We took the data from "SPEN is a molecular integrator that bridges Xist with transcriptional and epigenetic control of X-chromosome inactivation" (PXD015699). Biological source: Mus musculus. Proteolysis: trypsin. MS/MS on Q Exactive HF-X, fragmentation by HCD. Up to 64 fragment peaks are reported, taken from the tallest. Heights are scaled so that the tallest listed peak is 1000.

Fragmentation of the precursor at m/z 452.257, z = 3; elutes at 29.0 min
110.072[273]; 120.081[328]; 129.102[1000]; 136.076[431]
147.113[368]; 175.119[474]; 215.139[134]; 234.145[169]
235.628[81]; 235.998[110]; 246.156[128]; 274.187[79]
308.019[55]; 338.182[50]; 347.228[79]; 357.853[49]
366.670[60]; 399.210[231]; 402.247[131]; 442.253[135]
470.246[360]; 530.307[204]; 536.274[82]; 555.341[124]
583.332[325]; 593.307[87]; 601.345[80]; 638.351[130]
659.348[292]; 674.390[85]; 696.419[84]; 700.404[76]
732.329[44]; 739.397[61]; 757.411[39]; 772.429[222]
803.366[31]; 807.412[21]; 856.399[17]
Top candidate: RQNALLEQQVR 0.99
Explained intensity: 41%
Cleavages seen: 8 of 10
From protein: Protein max (Max, P28574)
Organism: Mus musculus
Order not shown by the fragments: R1-N3
Peak labels: y1 at 175.119 | y2 at 274.187 | y3 at 402.247 | y4 at 530.307 | y5 at 659.348 | y6 at 772.429 | b3 at 399.210 | b4 at 470.246 | b4++ at 235.628 | b5 at 583.332 | b6 at 696.419 | a4 at 442.253 | a5 at 555.341